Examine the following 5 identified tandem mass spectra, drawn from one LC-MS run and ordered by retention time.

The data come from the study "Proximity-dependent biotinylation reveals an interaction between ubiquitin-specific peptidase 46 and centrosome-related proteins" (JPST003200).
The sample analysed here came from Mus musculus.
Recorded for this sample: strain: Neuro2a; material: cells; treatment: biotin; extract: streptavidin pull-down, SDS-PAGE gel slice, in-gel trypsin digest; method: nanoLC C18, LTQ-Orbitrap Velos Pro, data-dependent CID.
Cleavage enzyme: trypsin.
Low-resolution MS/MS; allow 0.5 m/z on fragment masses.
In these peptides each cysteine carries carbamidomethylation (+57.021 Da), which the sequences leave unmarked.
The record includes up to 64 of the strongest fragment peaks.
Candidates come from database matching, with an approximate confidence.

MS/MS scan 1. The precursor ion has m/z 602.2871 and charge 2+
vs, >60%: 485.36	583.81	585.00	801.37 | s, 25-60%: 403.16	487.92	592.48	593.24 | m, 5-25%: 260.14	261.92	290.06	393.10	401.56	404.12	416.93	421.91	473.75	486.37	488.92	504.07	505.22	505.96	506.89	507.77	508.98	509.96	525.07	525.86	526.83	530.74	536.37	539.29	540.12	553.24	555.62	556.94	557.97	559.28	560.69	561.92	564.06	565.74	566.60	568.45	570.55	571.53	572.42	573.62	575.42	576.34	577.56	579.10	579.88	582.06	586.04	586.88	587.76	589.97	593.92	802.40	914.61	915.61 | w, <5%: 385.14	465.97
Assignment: CELPQNSDIK (probable, 90%)
Ions assigned:
- 260.14: y2
- 576.34: y5
- 801.37: y7
- 914.61: y8
- 290.06: b2
- 403.16: b3
- 559.28: y5-NH3
- 385.14: b3-H2O
- 404.12: b3 M+1
- 802.40: y7 M+1
- 915.61: y8 M+1

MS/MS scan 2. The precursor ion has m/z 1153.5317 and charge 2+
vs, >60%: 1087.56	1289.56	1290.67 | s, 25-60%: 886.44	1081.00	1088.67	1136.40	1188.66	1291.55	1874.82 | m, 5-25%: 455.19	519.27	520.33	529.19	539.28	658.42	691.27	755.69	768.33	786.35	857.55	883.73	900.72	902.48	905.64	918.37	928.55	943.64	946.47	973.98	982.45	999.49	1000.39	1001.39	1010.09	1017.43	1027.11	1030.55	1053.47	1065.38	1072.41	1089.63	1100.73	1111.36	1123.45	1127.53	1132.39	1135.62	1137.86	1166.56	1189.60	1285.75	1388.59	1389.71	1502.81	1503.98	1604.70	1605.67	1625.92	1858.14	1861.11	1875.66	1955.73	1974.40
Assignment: ISGSTEQTNVTTGSSSSYSVGEK (confident, 99%)
Ions assigned:
- 519.27: y5
- 1030.55: y10
- 1087.56: y11
- 1188.66: y12
- 1289.56: y13
- 1388.59: y14
- 1502.81: y15
- 1053.47: y21²⁺
- 918.37: b9
- 1017.43: b10
- 1874.82: b19
- 857.55: y17-H2O²⁺
- 786.35: b8-H2O
- 999.49: b10-H2O
- 1000.39: b10-NH3
- 1088.67: y11 M+1
- 1189.60: y12 M+1
- 1503.98: y15 M+1
- 1875.66: b19 M+1

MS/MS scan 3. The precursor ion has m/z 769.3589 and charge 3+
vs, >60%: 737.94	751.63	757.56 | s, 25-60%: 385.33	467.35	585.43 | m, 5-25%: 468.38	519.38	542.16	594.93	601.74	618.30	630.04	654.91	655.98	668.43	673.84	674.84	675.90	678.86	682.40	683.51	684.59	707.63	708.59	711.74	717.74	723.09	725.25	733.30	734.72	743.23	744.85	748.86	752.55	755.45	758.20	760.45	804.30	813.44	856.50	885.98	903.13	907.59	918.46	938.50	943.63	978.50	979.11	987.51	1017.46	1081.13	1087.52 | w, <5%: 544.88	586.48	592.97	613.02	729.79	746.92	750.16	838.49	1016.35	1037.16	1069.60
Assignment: ISGSTEQTNVTTGSSSSYSVGEK (probable, 90%)
Ions assigned:
- 519.38: y5
- 682.40: y6
- 385.33: y7²⁺
- 856.50: y8
- 943.63: y9
- 1087.52: y11
- 594.93: y12²⁺
- 751.63: y15²⁺
- 804.30: b8
- 918.46: b9
- 1017.46: b10
- 987.51: b20²⁺
- 838.49: y8-H2O
- 630.04: b13-H2O²⁺
- 760.45: b16-H2O²⁺
- 683.51: y6 M+1

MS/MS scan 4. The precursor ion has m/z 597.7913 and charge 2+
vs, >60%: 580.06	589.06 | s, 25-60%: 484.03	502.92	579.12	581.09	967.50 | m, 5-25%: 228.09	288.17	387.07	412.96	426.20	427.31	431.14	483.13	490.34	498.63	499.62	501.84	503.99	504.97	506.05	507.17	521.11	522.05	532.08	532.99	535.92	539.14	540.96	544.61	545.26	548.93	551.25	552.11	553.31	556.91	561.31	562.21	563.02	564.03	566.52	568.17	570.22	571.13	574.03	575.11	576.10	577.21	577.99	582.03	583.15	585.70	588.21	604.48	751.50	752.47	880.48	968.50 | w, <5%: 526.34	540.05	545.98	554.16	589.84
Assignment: INSEFNSDLR (confident, 99%)
Ions assigned:
- 288.17: y2
- 490.34: y4
- 604.48: y5
- 751.50: y6
- 880.48: y7
- 967.50: y8
- 228.09: b2
- 426.20: b4-H2O
- 427.31: b4-NH3
- 589.06: p-H2O²⁺
- 752.47: y6 M+1
- 968.50: y8 M+1

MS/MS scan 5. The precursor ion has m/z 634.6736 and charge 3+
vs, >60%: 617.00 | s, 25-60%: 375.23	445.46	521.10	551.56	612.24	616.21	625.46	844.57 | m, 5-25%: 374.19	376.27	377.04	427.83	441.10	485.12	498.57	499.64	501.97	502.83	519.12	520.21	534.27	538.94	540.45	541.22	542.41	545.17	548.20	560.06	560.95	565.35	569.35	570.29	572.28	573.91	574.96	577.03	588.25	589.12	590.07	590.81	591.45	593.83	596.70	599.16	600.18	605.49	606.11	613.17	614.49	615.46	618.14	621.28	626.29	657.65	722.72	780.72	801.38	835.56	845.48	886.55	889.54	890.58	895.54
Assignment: LTEDENVVLPINPHVGR (confident, 99%)
Ions assigned:
- 565.35: y5
- 889.54: y8
- 445.46: y8²⁺
- 501.97: y9²⁺
- 551.56: y10²⁺
- 844.57: y15²⁺
- 588.25: b5
- 801.38: b7
- 612.24: b11²⁺
- 441.10: b4-H2O
- 570.29: b5-H2O
- 890.58: y8 M+1